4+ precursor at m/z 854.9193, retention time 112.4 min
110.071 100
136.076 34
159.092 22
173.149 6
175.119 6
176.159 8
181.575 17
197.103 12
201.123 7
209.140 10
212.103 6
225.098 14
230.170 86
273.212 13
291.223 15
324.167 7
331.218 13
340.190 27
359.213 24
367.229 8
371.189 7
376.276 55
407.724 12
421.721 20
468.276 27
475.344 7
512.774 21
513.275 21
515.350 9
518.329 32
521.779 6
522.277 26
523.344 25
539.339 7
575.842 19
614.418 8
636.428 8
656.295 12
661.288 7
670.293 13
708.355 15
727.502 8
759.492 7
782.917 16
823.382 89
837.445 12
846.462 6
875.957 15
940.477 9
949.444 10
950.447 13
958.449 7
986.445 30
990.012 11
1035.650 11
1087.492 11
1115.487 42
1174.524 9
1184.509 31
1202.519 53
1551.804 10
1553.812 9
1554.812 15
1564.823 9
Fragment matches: 110.071: immonium H | 823.382: b4 | 230.170: whole tag | 376.276: y1 | 1202.519: b7 | 1115.487: b6 | 136.076: immonium Y | 518.329: y6++ | 1184.509: b7-H2O | 986.445: b5 | 522.277: b2 | 359.213: b1 | 159.092: immonium W | 575.842: y7++ | 782.917: y11++ | 708.355: b3 | 875.957: y12++ | 225.098: internal-SH | 670.293: b8++ | 331.218: a1 | 197.103: internal-SH-CO | 1087.492: a6 | 1035.650: y6 | 990.012: y14++ | 1174.524: a7 | 940.477: y13++ | 1564.823: y11 | 515.350: y2-NH3 | 727.502: y4-NH3 | 614.418: y3-NH3 | 958.449: a5 | 661.288: b8-H2O++ | 324.167: internal-SHV
First choice: [+229.1629]-EYWDYESHVVEWGNQDDYQLVRK[+229.1629]
ID confidence: high
Elemental formula: C150[13C]8H224N36[15N]2O47; Mass error: -1.0 ppm; Matched intensity: 69%; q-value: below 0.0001; Source protein: Casein kinase II subunit alpha (Csnk2a1, Q60737); Position in protein: 22-44; Residues whose order the peaks leave open: G13-D16, Y18-R22

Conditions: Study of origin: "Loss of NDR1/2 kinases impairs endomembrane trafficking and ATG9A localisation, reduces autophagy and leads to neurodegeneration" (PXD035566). The sample was prepared from Mus musculus. The sample: strain: C57BL/6J background; material: hippocampus; time: postnatal day 20; extract: total proteome (phospho-enrichment flow-through), high-pH reversed-phase fraction; tmt mix: 5 control and 5 Ndr1/2 double knockout hippocampi; fraction: high-pH fraction 4. Proteolysis was carried out with trypsin. The spectra come from Orbitrap Eclipse, and fragmentation was by HCD.